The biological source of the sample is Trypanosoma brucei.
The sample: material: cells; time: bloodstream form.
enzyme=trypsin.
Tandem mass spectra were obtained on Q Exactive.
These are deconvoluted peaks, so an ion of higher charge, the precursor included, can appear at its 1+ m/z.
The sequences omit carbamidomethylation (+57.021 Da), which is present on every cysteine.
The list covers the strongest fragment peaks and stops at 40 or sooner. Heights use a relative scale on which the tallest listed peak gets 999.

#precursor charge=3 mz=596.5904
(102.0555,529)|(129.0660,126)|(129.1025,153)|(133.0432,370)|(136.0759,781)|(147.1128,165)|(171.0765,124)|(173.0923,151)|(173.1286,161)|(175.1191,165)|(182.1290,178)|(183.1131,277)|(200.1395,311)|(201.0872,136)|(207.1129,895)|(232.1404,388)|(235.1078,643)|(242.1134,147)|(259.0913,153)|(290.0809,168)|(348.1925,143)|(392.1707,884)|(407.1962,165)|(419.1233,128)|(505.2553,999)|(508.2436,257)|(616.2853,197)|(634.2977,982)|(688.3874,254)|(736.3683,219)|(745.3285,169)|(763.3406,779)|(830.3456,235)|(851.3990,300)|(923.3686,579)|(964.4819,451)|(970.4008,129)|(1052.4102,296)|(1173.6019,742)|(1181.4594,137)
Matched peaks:
175.12	y1
232.14	y2
392.17	y3
505.26	y4
634.30	y5
763.34	y6
923.37	y7
1052.41	y8
1181.46	y9
235.11	b2
348.19	b3
616.29	y5-H2O
745.33	y6-H2O
207.11	a2
173.09	TA internal
201.09	AE internal
259.09	EE internal
290.08	EC internal
419.12	EEC internal
102.06	imm E
133.04	imm C(cam)
136.08	imm Y
Peptide: AYISTAEECEELCGR, probability 0.99
Mods: only the fixed ones | Calculated mass: 1786.7502 Da | Precursor mass error: -0.5 ppm | Matched intensity: 69% | Organism: Trypanosoma brucei | Observed mass: 1786.749 Da